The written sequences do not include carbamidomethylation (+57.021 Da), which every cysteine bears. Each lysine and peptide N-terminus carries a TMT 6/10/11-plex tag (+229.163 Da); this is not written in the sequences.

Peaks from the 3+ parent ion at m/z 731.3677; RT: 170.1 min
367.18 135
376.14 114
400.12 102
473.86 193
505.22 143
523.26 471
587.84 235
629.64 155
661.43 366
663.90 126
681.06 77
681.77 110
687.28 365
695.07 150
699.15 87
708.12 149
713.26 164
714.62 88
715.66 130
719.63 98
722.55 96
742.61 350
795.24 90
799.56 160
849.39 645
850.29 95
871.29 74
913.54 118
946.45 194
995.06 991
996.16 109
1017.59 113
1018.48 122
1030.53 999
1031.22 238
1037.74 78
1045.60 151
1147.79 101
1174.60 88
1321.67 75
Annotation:
367.18 → y3 +YAN
708.12 → y6 +NVQ
871.29 → y7 +Y
1018.48 → y8 +F
799.56 → b6
946.45 → b7 +F
473.86 → b7^2
1045.60 → b8 +V
523.26 → b8^2
1174.60 → b9 +E
587.84 → b9^2
1321.67 → b10 +F
661.43 → b10^2
849.39 → b13^2 +YNV
913.54 → b14^2 +Q
995.06 → b15^2 +Y
1030.53 → b16^2 +A
742.61 → b5 or b11^2
Call: GDQVLGFVEFYNVQYAN (prob. 99%)
Calculated monoisotopic mass: 2191.0789 Da; Bond coverage: 10 of 16; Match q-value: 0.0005; Measured neutral mass: 2191.081 Da; Termini: one end was not made by the enzyme

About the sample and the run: Sample organism: Paratrimastix pyriformis. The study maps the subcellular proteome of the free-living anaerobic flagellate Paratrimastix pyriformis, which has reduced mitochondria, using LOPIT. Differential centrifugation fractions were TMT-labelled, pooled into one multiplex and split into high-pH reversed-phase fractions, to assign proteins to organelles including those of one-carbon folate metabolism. Conditions of this sample: material: cells; tmt channels: differential centrifugation subcellular fractions (LOPIT). For digestion, trypsin was used. Run on Orbitrap Fusion, fragmented with CID. Low-resolution MS/MS; allow 0.5 m/z on fragment masses.